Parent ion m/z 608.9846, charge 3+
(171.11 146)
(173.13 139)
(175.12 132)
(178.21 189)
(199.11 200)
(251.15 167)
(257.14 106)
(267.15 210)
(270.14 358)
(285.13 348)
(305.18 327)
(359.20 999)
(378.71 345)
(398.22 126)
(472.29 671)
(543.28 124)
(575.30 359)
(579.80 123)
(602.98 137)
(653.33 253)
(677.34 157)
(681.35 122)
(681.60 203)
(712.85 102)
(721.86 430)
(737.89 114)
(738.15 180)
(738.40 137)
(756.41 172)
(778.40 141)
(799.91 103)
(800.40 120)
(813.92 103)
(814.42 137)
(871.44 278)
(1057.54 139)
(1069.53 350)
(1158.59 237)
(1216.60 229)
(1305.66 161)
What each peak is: 175.12 = y1 +R | 359.20 = y3 +PS | 472.29 = y4 +L | 305.18 = y5++ +H | 756.41 = y6 +F | 378.71 = y6++ | 871.44 = y7 +D | 1057.54 = y9 +SV | 1158.59 = y10 +T | 579.80 = y10++ | 1305.66 = y11 +F | 653.33 = y11++ | 721.86 = y12++ +H | 778.40 = y13++ +L | 813.92 = y14++ +A | 575.30 = y15+++ +P | 199.11 = b2 +TP | 270.14 = b3 +A | 1069.53 = b10 | 1216.60 = b11 +F | 677.34 = b12++ +H | 712.85 = y12-H2O++ | 171.11 = a2 | 602.98 = precursor-H2O+++ | 251.15 = LH internal | 257.14 = HF-CO internal | 285.13 = HF internal | 398.22 = LHF internal | 814.42 = y14++ M+1
Match: TPALHFTSVDFHLPSR, near certain, 99%
Molecular formula: C84H125N23O23 | Calculated mass: 1823.9319 Da | Explained intensity: 82% | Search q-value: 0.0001 | Neutral mass: 1823.932 Da | Stretches of unproven order: S8-V9, P14-S15

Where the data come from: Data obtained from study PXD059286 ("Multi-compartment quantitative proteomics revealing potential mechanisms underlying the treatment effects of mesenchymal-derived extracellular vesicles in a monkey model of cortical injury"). The sample derives from Macaca mulatta. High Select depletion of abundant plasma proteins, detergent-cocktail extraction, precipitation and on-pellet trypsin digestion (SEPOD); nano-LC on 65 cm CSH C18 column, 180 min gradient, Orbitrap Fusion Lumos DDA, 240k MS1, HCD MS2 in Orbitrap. The sample: material: depleted plasma; health: cortical injury of primary motor cortex; time: 14 days after injury (before second infusion). Cleavage enzyme: trypsin. Measured on Orbitrap Fusion Lumos (HCD).